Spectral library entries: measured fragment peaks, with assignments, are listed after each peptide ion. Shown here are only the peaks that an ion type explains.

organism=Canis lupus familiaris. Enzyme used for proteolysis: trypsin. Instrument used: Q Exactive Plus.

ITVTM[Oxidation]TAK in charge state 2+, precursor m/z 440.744
72.081,19 V immonium
74.061,7 T immonium
84.081,11 K-NH3 immonium
86.097,100 L/I immonium
147.113,12 y1
173.092,1 internal TA
187.144,20 a2
201.124,3 y2-NH3
215.139,9 b2
218.151,3 y2
249.090,3 internal TM[Oxidation]
296.198,1 b3-H2O
319.199,8 y3
402.235,2 y4-CH4SO
466.234,2 y4
503.283,7 y5-CH4SO
567.280,10 y5
602.350,10 y6-CH4SO
666.348,8 y6
703.399,9 y7-CH4SO
767.398,8 y7
Est. probability: 0.99

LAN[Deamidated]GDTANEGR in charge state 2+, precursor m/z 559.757
84.045,5 E-H2O immonium
86.097,100 L/I immonium
102.055,3 E immonium
112.087,3 R-NH3 immonium
145.061,5 internal N[Deamidated]G-CO
155.081,5 internal TA-H2O
157.134,51 a2
173.056,6 internal N[Deamidated]G
173.091,2 internal TA
175.119,14 y1
185.128,26 b2
186.087,12 internal AN
187.071,4 internal AN[Deamidated]
216.098,2 internal NE-CO
217.082,2 internal DT
232.140,17 y2
244.092,4 internal NE
288.082,8 internal N[Deamidated]GD
359.120,2 internal AN[Deamidated]GD
361.183,5 y3
458.692,2 y9-H2O^2
475.226,13 y4
503.214,2 y10^2
546.263,17 y5
647.310,30 y6
762.335,9 y7
819.358,19 y8
934.385,36 y9
1005.423,14 y10
Est. probability: 0.99

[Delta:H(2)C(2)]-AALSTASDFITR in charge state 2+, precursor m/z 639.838
98.061,5 b1
112.087,4 R-NH3 immonium
120.081,23 F immonium
141.102,61 a2
169.097,100 b2
173.128,6 internal LS-CO
175.119,18 y1
201.123,7 internal LS
259.142,5 y2-NH3
261.158,3 internal FI
282.181,17 b3
351.202,5 b4-H2O
369.212,3 b4
452.252,3 b5-H2O
536.321,18 y4
651.347,4 y5
738.380,13 y6
809.415,17 y7
910.461,15 y8
979.491,3 y9-H2O
997.495,34 y9
1110.579,16 y10
Est. probability: 0.85

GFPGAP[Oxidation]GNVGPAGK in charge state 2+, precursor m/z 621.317
120.081,20 F immonium
127.087,11 internal PG-CO
129.102,12 y1-H2O
147.112,10 y1
155.081,100 internal PG
171.076,3 internal P[Oxidation]G
177.102,38 a2
185.092,3 internal AP[Oxidation]
204.134,18 y2
205.097,4 b2
226.118,82 internal PGA
275.171,3 y3
283.140,10 internal GPAG
285.120,8 internal P[Oxidation]GN
372.224,25 y4
384.189,6 internal P[Oxidation]GNV
406.717,32 y9^2
429.245,45 y5
442.237,5 y10^2
510.231,3 internal PGAP[Oxidation]GN
519.272,36 y12^2
528.314,12 y6
642.355,4 y7
699.378,10 y8
812.425,98 y9
883.462,14 y10
940.483,35 y11
1037.540,11 y12
Est. probability: 0.90